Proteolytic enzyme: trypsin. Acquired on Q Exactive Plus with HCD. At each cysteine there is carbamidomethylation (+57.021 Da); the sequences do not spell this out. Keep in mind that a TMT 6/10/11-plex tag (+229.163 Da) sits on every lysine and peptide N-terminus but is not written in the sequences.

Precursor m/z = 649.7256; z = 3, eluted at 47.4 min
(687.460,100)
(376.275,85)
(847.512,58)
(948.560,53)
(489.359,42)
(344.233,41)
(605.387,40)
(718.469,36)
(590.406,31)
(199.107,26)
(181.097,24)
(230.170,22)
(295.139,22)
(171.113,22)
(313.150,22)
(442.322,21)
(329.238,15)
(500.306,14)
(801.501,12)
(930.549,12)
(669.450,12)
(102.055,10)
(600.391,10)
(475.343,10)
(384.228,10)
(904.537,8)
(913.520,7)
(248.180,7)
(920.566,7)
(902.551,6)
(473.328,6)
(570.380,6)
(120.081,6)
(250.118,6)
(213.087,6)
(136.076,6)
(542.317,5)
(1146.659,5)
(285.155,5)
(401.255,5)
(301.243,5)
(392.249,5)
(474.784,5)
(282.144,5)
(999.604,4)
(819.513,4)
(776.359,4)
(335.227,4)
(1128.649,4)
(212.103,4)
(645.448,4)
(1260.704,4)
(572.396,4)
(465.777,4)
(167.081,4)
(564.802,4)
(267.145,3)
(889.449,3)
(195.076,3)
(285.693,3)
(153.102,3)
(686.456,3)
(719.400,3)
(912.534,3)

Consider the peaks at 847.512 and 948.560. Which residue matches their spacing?
Difference 101.048, in line with threonine (T) (residue mass 101.048).

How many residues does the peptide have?
Its length is 13 residues.

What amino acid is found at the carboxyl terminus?
Lysine, i.e. K.

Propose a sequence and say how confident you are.
VLYLETPTNPTIK (secure)

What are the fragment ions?
imm E: 102.06
imm Y: 136.08
TP-CO internal: 171.11
TP-H2O internal: 181.10
TP internal: 199.11
NP internal: 212.10
whole tag: 230.17
PTN-H2O internal: 295.14
a1: 301.24
PTN internal: 313.15
b1: 329.24
y4-H2O²⁺: 335.23
y4²⁺: 344.23
y1: 376.28
y5-H2O²⁺: 392.25
y5²⁺: 401.26
b2: 442.32
y2: 489.36
y7²⁺: 500.31
y8-NH3²⁺: 542.32
y3-H2O: 572.40
y3: 590.41
b3: 605.39
y4-H2O: 669.45
y4: 687.46
b4: 718.47
y5: 801.50
a5: 819.51
b5: 847.51
y6: 902.55
a6: 920.57
b6-H2O: 930.55
b6: 948.56
y7: 999.60
b8-H2O: 1128.65
b8: 1146.66
b9: 1260.70

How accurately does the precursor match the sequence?
Calculated m/z: 649.7237; error: +2.9 ppm.

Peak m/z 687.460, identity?
The ion at m/z 687.460 is y4, corresponding to the last 4 residues (PTIK), charge 1+.

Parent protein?
Cystathionine gamma-synthase family protein (E8L03_07280, A0ABX6NDU8), residues 152 to 164 (not unique: other genes encoding it, 1).

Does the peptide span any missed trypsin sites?
Zero.